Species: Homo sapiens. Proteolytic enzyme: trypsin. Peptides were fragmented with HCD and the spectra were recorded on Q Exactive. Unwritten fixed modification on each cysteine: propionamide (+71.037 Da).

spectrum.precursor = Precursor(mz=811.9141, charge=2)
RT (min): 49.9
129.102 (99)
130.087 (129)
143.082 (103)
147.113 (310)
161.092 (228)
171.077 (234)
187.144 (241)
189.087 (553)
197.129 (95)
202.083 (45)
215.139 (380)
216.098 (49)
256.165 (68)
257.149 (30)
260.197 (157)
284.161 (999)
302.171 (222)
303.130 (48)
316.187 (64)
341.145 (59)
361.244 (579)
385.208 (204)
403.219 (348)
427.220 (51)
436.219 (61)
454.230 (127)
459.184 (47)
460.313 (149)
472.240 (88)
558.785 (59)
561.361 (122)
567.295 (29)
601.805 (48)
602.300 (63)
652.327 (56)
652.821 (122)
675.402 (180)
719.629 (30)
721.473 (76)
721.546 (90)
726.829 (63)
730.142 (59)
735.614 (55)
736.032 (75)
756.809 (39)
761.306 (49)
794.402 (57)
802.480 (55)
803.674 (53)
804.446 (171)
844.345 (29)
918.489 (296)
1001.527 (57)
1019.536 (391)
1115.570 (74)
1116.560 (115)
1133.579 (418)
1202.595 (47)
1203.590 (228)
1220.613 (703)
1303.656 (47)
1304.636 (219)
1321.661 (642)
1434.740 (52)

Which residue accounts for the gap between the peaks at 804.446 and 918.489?
The separation is 114.043, consistent with asparagine (N) at residue mass 114.043.

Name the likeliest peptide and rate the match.
STITSNTNENTVTLK (high)

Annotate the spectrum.
129.102 → y1-H2O
130.087 → y1-NH3
147.113 → y1
161.092 → a2
171.077 → b2-H2O
187.144 → internal TI-CO
189.087 → b2
197.129 → internal TI-H2O
202.083 → internal SN
215.139 → internal TI
216.098 → internal NT
260.197 → y2
284.161 → b3-H2O
302.171 → b3
303.130 → internal TSN
316.187 → internal TIT
361.244 → y3
385.208 → b4-H2O
403.219 → b4
459.184 → internal NTNE
460.313 → y4
472.240 → b5-H2O
558.785 → y10-NH3 2+
561.361 → y5
567.295 → y10 2+
601.805 → y11-H2O 2+
602.300 → y11-NH3 2+
652.327 → y12-H2O 2+
652.821 → y12-NH3 2+
675.402 → y6
804.446 → y7
918.489 → y8
1001.527 → y9-H2O
1019.536 → y9
1115.570 → y10-H2O
1116.560 → y10-NH3
1133.579 → y10
1202.595 → y11-H2O
1203.590 → y11-NH3
1220.613 → y11
1303.656 → y12-H2O
1304.636 → y12-NH3
1321.661 → y12
1434.740 → y13

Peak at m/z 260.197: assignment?
The peak at m/z 260.197 comes from y2, that is, the last 2 residues (LK), charge 1+.